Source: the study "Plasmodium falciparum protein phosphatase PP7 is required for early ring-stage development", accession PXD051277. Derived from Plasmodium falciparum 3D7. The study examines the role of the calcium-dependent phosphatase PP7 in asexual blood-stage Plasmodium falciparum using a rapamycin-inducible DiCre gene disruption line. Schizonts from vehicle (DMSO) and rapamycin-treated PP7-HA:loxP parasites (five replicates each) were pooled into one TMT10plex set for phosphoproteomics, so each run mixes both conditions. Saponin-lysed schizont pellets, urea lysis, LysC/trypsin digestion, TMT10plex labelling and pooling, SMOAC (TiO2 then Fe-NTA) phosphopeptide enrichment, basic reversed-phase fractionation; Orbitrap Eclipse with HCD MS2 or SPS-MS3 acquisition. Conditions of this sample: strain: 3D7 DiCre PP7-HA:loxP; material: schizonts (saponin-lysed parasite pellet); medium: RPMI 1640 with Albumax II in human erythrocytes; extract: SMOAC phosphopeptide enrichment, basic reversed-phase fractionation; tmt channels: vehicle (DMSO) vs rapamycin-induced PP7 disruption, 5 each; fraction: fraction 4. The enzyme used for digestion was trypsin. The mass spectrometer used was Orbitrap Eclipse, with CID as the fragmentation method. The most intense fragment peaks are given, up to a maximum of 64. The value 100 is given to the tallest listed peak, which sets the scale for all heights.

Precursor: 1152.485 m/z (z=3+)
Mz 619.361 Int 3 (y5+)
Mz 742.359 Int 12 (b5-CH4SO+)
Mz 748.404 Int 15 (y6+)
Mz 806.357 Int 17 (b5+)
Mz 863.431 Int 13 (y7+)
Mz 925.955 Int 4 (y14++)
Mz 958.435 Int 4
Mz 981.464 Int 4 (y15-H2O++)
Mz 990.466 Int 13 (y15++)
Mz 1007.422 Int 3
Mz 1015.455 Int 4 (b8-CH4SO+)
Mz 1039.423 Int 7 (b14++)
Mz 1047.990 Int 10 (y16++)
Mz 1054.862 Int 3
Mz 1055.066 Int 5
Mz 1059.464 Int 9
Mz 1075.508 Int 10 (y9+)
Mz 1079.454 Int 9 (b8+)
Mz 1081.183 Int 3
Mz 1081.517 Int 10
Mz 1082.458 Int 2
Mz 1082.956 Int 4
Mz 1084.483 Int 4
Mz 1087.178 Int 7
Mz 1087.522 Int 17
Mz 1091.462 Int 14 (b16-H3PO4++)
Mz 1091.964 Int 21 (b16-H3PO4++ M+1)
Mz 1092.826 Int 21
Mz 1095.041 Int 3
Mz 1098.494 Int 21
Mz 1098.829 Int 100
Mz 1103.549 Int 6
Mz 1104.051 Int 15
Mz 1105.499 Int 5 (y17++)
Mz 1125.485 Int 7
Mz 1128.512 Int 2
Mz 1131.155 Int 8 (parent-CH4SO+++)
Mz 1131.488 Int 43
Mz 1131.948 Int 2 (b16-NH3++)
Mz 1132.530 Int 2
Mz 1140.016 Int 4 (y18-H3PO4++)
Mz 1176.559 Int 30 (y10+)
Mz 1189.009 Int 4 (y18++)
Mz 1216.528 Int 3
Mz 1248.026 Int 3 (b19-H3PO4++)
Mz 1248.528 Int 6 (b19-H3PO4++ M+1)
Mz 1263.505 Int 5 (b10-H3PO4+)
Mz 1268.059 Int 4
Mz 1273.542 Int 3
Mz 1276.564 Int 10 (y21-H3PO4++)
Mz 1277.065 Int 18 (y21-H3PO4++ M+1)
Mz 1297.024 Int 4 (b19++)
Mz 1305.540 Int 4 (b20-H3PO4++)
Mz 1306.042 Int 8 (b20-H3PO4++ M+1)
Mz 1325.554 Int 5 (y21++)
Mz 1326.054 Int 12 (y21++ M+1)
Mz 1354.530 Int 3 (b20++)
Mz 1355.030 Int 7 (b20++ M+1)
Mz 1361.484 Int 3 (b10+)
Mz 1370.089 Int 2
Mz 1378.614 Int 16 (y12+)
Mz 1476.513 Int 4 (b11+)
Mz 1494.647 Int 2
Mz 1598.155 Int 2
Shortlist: {"(+229.16)-M(+15.99)NEADSADS(+79.97)DDEK(+229.16)DSDTPDDELMISR": "99%"}
Modifications: a TMT 6/10/11-plex tag on the N-terminus, oxidation on M1, phosphorylation on S9 and a TMT 6/10/11-plex tag on K13; Monoisotopic mass: 3454.4319 Da; Backbone bonds with an ion: 12 of 25; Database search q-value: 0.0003; Species: Plasmodium falciparum; Precursor neutral mass: 3454.433 Da